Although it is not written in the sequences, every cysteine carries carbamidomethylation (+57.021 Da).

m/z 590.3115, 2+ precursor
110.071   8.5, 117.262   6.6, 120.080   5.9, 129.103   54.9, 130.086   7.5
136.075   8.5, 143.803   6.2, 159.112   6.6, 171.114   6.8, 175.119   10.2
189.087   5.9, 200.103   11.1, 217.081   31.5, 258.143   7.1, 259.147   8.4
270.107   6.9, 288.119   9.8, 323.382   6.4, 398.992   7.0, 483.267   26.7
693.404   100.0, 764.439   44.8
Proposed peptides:
1. TDAQAPLPGGPR, near certain
Modified residues: none | Monoisotopic mass: 1178.6044 Da | Error: +3.4 ppm | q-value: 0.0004 | Source protein: Solute carrier family 67 member A1 (SLC67A1, Q96BI1) | Location: 211-222
What each peak is: 175.12 y1, 189.09 a2, 200.10 internal AQ, 217.08 b2, 270.11 b3-H2O, 288.12 b3, 483.27 y5, 693.40 y7, 764.44 y8

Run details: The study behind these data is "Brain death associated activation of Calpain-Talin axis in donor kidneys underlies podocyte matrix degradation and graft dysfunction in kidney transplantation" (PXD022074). organism=Homo sapiens. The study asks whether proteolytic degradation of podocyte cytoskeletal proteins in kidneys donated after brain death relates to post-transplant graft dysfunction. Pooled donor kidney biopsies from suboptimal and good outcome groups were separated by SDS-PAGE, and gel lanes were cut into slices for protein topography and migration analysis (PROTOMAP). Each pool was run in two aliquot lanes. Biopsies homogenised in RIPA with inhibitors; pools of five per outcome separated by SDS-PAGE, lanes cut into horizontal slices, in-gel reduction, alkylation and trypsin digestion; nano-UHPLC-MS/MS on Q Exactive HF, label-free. Sample conditions: run type: fraction series; material: kidney cortex biopsy, pooled; fraction: gel slice 10. The proteins were cleaved with trypsin. For these measurements the instrument was Q Exactive HF.